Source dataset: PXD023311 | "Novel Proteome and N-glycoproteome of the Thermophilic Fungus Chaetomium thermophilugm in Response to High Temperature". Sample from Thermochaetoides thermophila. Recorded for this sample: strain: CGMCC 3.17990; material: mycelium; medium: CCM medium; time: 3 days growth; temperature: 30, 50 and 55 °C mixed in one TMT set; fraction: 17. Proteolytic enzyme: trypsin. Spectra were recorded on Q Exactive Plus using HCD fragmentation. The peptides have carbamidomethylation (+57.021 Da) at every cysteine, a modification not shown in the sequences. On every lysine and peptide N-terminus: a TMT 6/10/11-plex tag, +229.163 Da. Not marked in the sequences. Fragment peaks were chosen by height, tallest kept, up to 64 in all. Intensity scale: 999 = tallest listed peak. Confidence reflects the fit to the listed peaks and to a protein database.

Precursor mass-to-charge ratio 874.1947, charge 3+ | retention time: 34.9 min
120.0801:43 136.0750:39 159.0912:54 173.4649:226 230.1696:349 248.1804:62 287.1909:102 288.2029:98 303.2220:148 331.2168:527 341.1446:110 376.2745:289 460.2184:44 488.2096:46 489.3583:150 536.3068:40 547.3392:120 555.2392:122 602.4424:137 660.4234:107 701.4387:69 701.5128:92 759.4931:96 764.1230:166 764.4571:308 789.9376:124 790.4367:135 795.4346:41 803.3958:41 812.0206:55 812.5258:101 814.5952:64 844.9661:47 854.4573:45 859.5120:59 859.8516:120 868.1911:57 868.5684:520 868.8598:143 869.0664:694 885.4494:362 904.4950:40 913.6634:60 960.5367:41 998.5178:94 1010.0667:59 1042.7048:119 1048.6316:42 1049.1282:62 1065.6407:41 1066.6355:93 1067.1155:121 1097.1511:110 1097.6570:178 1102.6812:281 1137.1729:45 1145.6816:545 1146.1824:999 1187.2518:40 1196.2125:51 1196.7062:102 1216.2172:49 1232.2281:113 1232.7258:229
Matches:
- TPPTGSDIPVRLDEVLVLLK: confident, 99%
Theoretical neutral mass: 2619.5617 Da
Error: +0.2 ppm
Share of listed intensity explained: 69%
Source protein: Cyclin-D1-binding protein 1-like N-terminal domain-containing protein (CTHT_0046410, G0S9M3)
Residues: 303-322
Neutral mass: 2619.562 Da
Residues whose order the peaks leave open: T4-D7, P9-D13
Interpreted peaks: 1146.1824 [y(19)^2 M+1] | 869.0664 [y(13)^2 M+1] | 1145.6816 [y(19)^2] | 331.2168 [b(1)] | 868.5684 [y(13)^2] | 885.4494 [b(7)] | 230.1696 [intact tag] | 764.4571 [y(19)^3 M+1] | 376.2745 [y(1)] | 1097.6570 [y(18)^2 M+1] | 764.1230 [y(19)^3] | 489.3583 [y(2)] | 303.2220 [a(1)] | 602.4424 [y(3)] | 790.4367 [b(13)^2 M+1] | 789.9376 [b(13)^2] | 555.2392 [internal PPTGSD] | 1042.7048 [y(7)] | 1097.1511 [y(18)^2] | 812.5258 [y(12)^2 M+1] | 701.5128 [y(4)] | 814.5952 [y(5)] | 1049.1282 [y(17)^2 M+1] | 913.6634 [y(6)] | 1010.0667 [b(17)^2] | 868.1911 [prec-H2O^3] | 812.0206 [y(12)^2] | 854.4573 [b(14)^2] | 1137.1729 [y(19)-NH3^2] | 1048.6316 [y(17)^2] | 960.5367 [b(16)^2]